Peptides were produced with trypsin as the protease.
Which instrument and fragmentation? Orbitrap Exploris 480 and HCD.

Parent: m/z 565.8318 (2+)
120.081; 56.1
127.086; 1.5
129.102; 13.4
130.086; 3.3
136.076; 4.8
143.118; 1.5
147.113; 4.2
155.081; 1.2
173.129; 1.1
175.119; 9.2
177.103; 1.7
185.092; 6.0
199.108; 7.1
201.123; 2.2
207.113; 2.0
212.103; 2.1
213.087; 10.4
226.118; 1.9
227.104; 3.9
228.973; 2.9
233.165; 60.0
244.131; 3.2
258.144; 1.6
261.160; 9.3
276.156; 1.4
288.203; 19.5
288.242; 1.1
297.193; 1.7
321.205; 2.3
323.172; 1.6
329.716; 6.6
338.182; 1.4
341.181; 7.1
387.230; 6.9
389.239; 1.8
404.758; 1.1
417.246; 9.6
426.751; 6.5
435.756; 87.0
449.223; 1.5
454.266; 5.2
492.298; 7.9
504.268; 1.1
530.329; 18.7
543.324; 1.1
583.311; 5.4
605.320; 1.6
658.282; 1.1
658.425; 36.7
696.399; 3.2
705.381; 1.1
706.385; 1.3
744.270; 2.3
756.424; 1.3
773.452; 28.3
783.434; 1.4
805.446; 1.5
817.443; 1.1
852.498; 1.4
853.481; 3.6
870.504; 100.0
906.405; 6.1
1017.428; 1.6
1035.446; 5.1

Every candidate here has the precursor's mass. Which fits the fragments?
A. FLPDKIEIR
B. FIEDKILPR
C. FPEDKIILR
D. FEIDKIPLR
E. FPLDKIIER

A, which is FLPDKIEIR. Matches (b and y ions) = 12 for A, 5 for B, 3 for C, 3 for D and 8 for E.

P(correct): 0.99
Labelled peaks: y1 = 175.119; y2 = 288.203; y3 = 417.246; y4 = 530.329; y5 = 658.425; y5(2+) = 329.716; y6 = 773.452; y6(2+) = 387.230; y7 = 870.504; y7(2+) = 435.756; y8(2+) = 492.298; b2 = 261.160; y5-NH3(2+) = 321.205; y6-NH3 = 756.424; y7-H2O = 852.498; y7-NH3 = 853.481; y7-H2O(2+) = 426.751; a2 = 233.165; internal PD-CO = 185.092; internal PD = 213.087; internal DK = 244.131; internal PDK = 341.181; internal LPDK = 454.266; internal PDKIE = 583.311; imm F = 120.081